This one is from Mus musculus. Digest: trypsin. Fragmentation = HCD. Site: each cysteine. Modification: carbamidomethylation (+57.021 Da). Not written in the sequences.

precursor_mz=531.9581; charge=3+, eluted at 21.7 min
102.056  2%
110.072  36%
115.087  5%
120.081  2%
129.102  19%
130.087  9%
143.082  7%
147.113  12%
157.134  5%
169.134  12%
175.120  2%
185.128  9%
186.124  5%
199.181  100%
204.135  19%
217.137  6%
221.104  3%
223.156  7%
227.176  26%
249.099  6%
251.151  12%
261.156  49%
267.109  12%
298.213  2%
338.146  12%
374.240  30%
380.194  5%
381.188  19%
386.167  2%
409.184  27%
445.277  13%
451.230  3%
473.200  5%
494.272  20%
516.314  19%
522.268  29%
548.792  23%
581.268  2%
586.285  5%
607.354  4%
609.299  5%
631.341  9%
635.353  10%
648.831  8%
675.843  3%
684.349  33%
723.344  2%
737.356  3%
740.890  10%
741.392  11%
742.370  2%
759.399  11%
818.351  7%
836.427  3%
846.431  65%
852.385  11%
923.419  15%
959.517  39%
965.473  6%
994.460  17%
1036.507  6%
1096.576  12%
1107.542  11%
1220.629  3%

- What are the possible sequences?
  ILAAEHLSQDAALGGK - 99%

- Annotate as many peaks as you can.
  - 199.18: a_2+
- 846.43: y_9+
- 261.16: y_3+
- 959.52: y_10+
- 110.07: imm H
- 684.35: y_14++
- 374.24: y_4+
- 409.18: internal AAEH
- 227.18: b_2+
- 548.79: y_11++
- 204.14: y_2+
- 129.10: y_1-H2O+
- 516.31: y_6+
- 445.28: y_5+
- 251.15: internal HL
- 338.15: internal AEH
- 147.11: y_1+
- 1096.58: y_11+
- 267.11: internal EH
- 741.39: y_8-H2O+
- 759.40: y_8+
- 740.89: y_15++
- 635.35: b_6+
- 185.13: internal LA
- 631.34: y_7+
- 130.09: y_1-NH3+
- 648.83: y_13++
- 143.08: internal AA
- 223.16: internal HL-CO
- 249.10: internal EH-H2O
- 380.19: internal EHL
- 186.12: y_2-H2O+
- 115.09: internal AA-CO
- 157.13: internal LA-CO
- 607.35: a_6+
- 451.23: internal AEHL
- 675.84: y_14-NH3++
- 1220.63: b_12+
- 742.37: y_8-NH3+
- 386.17: internal QDAA
- 298.21: b_3+
- 102.06: imm E